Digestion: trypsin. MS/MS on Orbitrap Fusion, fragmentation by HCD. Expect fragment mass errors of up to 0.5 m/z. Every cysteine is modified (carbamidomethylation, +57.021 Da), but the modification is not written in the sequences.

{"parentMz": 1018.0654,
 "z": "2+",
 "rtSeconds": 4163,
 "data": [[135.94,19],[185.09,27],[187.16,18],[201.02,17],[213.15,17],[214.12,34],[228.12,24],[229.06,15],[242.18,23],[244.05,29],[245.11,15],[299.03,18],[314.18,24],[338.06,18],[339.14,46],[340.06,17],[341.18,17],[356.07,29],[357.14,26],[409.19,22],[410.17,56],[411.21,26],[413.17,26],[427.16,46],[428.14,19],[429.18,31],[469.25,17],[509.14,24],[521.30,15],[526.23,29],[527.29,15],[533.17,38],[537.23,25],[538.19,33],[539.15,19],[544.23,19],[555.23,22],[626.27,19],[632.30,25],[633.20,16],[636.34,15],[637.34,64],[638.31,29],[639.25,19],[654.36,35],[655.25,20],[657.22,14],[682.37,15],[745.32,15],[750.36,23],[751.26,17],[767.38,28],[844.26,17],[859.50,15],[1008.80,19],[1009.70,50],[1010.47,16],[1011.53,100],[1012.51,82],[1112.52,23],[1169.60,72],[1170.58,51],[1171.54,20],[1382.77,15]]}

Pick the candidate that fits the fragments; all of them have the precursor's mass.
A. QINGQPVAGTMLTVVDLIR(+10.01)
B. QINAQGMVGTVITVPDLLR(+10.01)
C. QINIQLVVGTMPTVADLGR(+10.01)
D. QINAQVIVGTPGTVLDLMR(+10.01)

Pick D, QINAQVIVGTPGTVLDLMR(+10.01).

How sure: 99%
Assigned peaks:
* 185.09 = y1
* 214.12 = a2
* 242.18 = b2
* 299.03 = y2-NH3
* 338.06 = b3-H2O
* 339.14 = b3-NH3
* 356.07 = b3
* 409.19 = b4-H2O
* 410.17 = b4-NH3
* 427.16 = b4
* 429.18 = y3
* 526.23 = y4-H2O
* 537.23 = b5-H2O
* 538.19 = b5-NH3
* 544.23 = y4
* 555.23 = b5
* 626.27 = a6
* 636.34 = b6-H2O
* 637.34 = b6-NH3
* 638.31 = b6-NH3 13C
* 654.36 = b6
* 657.22 = y5
* 750.36 = b7-NH3
* 767.38 = b7
* 1011.53 = y9
* 1012.51 = y9 13C
* 1112.52 = y10
* 1169.60 = y11
* 1170.58 = y11 13C